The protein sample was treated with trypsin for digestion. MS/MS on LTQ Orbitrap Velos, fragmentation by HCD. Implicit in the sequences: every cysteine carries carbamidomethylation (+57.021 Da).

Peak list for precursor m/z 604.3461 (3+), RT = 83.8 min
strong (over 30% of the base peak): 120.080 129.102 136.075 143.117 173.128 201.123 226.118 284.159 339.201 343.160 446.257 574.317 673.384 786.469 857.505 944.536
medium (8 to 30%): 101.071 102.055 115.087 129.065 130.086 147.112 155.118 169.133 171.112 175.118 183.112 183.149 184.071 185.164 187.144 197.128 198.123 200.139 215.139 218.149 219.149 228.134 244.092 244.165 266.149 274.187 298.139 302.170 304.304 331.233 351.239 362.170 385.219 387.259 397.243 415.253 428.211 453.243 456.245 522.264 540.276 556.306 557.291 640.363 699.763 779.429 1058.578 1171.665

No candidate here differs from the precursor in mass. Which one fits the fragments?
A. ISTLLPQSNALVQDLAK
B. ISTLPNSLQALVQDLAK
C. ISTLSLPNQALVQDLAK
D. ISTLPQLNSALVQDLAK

Result: D, ISTLPQLNSALVQDLAK. The number of matched b and y ions is 12 for A, 11 for B, 11 for C and 15 for D.

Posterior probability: 99%
What each peak is: Q immonium 101.071, y1-H2O 129.102, y1-NH3 130.086, y1 147.112, a2 173.128, b2-H2O 183.112, internal TL-CO 187.144, internal TL-H2O 197.128, internal PQ-CO 198.123, y2-H2O 200.139, b2 201.123, internal TL 215.139, y2 218.149, internal PQ 226.118, internal LN 228.134, internal QD 244.092, b3-H2O 284.159, b3 302.170, y3 331.233, internal LPQ 339.201, internal VQD 343.160, a4 387.259, b4-H2O 397.243, b4 415.253, internal QDLA 428.211, y4 446.257, internal PQLN 453.243, internal LVQD 456.245, internal PQLNS 540.276, y5-H2O 556.306, y5-NH3 557.291, y5 574.317, b6 640.363, y6 673.384, y7 786.469, y8 857.505, y9 944.536, y10 1058.578, y11 1171.665